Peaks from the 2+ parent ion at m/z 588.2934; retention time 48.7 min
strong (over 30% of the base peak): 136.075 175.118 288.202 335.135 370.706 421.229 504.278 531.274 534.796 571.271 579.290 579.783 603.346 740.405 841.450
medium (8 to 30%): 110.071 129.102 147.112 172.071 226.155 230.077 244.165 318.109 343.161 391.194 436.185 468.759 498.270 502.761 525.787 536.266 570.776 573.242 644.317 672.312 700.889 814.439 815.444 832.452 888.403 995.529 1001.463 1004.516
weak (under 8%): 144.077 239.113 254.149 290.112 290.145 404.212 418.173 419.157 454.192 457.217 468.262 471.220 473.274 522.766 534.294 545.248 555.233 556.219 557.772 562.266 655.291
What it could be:
1) NGYTHVITDR | 0.99
Elemental formula: C50H78N16O17; Calculated mass: 1174.5731 Da; Mass error: -0.7 ppm; Bond coverage: 9 of 9; Precursor neutral mass: 1174.572 Da; Residues whose order the peaks leave open: none
What each peak is: 110.07: H immonium, 136.08: Y immonium, 144.08: a(2)+, 172.07: b(2)+, 175.12: y(1)+, 239.11: internal-TH, 290.15: y(2)+, 318.11: b(3)-NH3+, 335.14: b(3)+, 370.71: y(6)++, 391.19: y(3)+, 418.17: b(4)-H2O+, 419.16: b(4)-NH3+, 421.23: y(7)++, 436.19: b(4)+, 502.76: y(8)++, 504.28: y(4)+, 531.27: y(9)++, 545.25: a(5)+, 555.23: b(5)-H2O+, 556.22: b(5)-NH3+, 573.24: b(5)+, 579.29: prec-H2O++, 579.78: prec-NH3++, 603.35: y(5)+, 644.32: a(6)+, 672.31: b(6)+, 740.41: y(6)+, 841.45: y(7)+, 1001.46: b(9)+, 1004.52: y(8)+

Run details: Experimental condition: material: cell lysate; treatment: vehicle (DMSO); time: 4 h. The enzyme used for digestion was trypsin. MS/MS acquired on Orbitrap Fusion.